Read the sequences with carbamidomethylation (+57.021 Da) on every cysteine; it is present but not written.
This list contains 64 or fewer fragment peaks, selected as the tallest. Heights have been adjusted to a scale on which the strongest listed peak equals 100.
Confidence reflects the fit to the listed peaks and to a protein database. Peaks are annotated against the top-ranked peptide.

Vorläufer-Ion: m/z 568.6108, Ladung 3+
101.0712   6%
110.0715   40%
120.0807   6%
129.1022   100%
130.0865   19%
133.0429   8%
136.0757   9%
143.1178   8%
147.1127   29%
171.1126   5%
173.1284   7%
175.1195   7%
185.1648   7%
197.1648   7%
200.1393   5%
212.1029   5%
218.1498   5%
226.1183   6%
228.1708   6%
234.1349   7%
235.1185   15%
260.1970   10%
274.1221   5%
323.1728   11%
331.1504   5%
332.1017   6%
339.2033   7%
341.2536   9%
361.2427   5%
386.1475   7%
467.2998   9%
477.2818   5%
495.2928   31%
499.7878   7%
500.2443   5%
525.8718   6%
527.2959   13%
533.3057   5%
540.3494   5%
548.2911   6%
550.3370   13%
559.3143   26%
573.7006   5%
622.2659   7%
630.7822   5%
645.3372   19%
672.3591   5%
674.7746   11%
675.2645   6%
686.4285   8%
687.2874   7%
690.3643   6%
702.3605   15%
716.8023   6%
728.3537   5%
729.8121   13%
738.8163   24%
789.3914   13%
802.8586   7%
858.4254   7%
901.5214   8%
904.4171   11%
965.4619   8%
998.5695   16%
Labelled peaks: 147.11 = y1, 260.20 = y2, 548.29 = y4, 645.34 = y5, 323.17 = y5²⁺, 702.36 = y6, 789.39 = y7, 904.42 = y8, 228.17 = b2, 341.25 = b3, 129.10 = y1-H2O, 130.09 = y1-NH3, 332.10 = internal CNG, 386.15 = internal PCQ, 101.07 = imm. Q, 133.04 = imm. C(cam)
Call: KVLCNGQDSGPCQLK
P(correct): 0.99
Alternative assignments: none
Modified residues: only the fixed ones | Elemental formula: C69H118N22O24S2 | Theoretical neutral mass: 1702.8131 Da | Explained intensity: 39% | Bond coverage: 9 of 14 | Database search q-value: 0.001 | Protein: MD-2-related lipid-recognition domain-containing protein (DPMN_088796, A0A9D4QY75) | Precursor neutral mass: 1702.811 Da | Cleavage: one end was not made by the enzyme | Order not fixed by the main ion series: K1-V2, C4-Q7, C12-Q13

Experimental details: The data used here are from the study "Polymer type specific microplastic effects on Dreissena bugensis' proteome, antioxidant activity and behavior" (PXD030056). The biological source of the sample is Dreissena rostriformis bugensis. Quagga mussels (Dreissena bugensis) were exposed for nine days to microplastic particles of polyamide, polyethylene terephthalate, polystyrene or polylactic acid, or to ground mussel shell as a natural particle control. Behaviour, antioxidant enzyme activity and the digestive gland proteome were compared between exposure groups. Sample conditions: material: digestive gland. Proteolysis: trypsin. Instrument of acquisition: Q Exactive HF-X.